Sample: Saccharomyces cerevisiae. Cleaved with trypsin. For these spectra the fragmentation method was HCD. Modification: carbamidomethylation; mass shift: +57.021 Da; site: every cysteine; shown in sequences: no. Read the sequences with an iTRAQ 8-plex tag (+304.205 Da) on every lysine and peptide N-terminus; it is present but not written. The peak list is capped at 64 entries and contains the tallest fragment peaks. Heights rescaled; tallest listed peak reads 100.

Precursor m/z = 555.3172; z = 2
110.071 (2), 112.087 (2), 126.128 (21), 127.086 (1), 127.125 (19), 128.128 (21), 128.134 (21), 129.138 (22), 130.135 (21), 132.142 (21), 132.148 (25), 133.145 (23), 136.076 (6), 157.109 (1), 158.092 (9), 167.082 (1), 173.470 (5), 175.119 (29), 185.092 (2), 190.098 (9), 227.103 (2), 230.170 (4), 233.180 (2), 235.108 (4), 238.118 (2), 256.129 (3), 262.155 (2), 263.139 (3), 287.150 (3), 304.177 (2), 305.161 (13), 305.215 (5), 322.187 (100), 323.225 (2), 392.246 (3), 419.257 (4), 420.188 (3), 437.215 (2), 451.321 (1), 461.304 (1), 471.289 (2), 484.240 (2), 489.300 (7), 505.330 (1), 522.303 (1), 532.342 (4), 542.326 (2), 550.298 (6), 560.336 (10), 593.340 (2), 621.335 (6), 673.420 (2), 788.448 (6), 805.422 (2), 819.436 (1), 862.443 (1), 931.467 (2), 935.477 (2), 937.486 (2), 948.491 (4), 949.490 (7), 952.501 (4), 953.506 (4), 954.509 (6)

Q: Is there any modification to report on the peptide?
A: No reportable modification.

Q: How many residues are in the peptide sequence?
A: 7 residues.

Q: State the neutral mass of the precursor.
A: Evaluating 2 × (m/z − 1.00728) gives 1108.620 Da.

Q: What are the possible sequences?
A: PSAIDFR (0.99)

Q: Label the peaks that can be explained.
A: Imm-R-NH3 at 112.087, y(1)-H2O at 157.109, y(1)-NH3 at 158.092, y(1) at 175.119, y(2)-H2O at 304.177, y(2)-NH3 at 305.161, cleaved tag at 305.215, y(2) at 322.187, y(3)-NH3 at 420.188, y(3) at 437.215, a(2) at 461.304, b(2)-H2O at 471.289, b(2) at 489.300, a(3) at 532.342, b(3)-H2O at 542.326, y(4) at 550.298, b(3) at 560.336, y(5) at 621.335, b(4) at 673.420, b(5) at 788.448